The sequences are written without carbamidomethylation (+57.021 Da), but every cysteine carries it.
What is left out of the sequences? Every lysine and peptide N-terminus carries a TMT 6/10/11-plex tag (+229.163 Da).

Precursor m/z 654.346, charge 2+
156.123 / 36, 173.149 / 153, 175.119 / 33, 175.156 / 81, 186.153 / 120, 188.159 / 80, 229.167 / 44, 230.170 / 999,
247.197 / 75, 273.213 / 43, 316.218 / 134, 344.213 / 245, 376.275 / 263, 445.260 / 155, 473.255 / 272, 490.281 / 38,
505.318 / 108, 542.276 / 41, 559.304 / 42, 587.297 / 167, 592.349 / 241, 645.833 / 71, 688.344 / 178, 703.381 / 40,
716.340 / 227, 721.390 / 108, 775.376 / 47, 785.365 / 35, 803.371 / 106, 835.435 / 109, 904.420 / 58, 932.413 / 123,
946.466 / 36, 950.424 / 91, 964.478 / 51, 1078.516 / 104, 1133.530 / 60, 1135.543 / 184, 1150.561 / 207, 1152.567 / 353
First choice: NENESEK (confidence 0.99)
Elemental formula: C48[13C]8H92N12[15N]2O21
Theoretical neutral mass: 1306.6771 Da
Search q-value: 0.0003
Neutral mass: 1306.677 Da
Assignments:
230.170  cleaved tag
473.255  b2+
376.275  y1+
344.213  b1+
592.349  y3+
716.340  b4+
688.344  a4+
587.297  b3+
445.260  a2+
316.218  a1+
932.413  b6+
835.435  y5+
505.318  y2+
721.390  y4+
803.371  b5+
645.833  parent-NH3++
904.420  a6+
964.478  y6+
775.376  a5+
559.304  a3+
703.381  y4-H2O+
946.466  y6-H2O+
785.365  b5-H2O+

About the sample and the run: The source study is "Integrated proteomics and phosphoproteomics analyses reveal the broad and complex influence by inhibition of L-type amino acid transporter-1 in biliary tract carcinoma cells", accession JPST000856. Origin (species): Homo sapiens. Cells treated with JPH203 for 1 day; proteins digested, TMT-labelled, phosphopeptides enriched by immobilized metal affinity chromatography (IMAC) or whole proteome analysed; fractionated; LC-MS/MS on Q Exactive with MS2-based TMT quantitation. Recorded for this sample: strain: HuCCT1; material: biliary tract cancer cells; extract: whole proteome. Cleaved with trypsin. Mass spectrometer used: Q Exactive.